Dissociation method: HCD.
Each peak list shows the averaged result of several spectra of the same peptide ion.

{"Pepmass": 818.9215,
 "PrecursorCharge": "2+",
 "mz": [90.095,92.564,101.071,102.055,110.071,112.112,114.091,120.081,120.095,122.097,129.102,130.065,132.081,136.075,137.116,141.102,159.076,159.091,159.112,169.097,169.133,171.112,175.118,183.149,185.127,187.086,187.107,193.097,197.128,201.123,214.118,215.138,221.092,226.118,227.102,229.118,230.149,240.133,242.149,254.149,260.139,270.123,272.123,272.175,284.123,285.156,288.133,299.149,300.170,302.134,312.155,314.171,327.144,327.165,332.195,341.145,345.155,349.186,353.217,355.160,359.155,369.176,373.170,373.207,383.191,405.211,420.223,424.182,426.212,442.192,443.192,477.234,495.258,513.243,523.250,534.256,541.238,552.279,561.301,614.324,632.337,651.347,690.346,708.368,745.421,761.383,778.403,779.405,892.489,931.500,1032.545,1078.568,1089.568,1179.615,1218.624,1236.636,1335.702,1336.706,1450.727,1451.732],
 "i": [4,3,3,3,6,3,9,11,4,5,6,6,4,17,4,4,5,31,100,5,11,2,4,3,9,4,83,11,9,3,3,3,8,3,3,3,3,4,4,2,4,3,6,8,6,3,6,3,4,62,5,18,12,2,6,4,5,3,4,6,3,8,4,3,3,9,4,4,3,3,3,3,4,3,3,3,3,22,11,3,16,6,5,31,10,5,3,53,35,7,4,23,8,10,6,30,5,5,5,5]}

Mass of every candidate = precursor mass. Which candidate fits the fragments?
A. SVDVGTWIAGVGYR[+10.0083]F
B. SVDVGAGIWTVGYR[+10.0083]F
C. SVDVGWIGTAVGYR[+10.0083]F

Option A. Series b and y, matched ions: 14 for A, 10 for B and 10 for C.

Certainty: 99%
Annotation: y2+ (332.20), y3+ (495.26), y4+ (552.28), y5+ (651.35), y6+ (708.37), y7+ (779.41), y8+ (892.49), y9+ (1078.57), y10+ (1179.62), y11+ (1236.64), y12+ (1335.70), y13+ (1450.73), b2+ (187.11), b3+ (302.13), y11-H2O+ (1218.62), b2-H2O+ (169.10), b3-H2O+ (284.12), b4-H2O+ (383.19), a2+ (159.11), int(GT) (159.08), int(IA) (185.13), int(GY-CO) (193.10), int(GVG) (214.12), int(GY) (221.09), int(IAG) (242.15), int(TW-CO) (260.14), int(TW-H2O) (270.12), int(DVG) (272.12), int(WI-CO) (272.18), int(AGVG) (285.16), int(TW) (288.13), int(WI) (300.17), int(VDV) (314.17), int(GTW-H2O) (327.14), int(GTW) (345.16), int(DVGT) (373.17), immonium F (120.08), immonium Y (136.08), immonium W (159.09), y12+ isotope (1336.71), y13+ isotope (1451.73)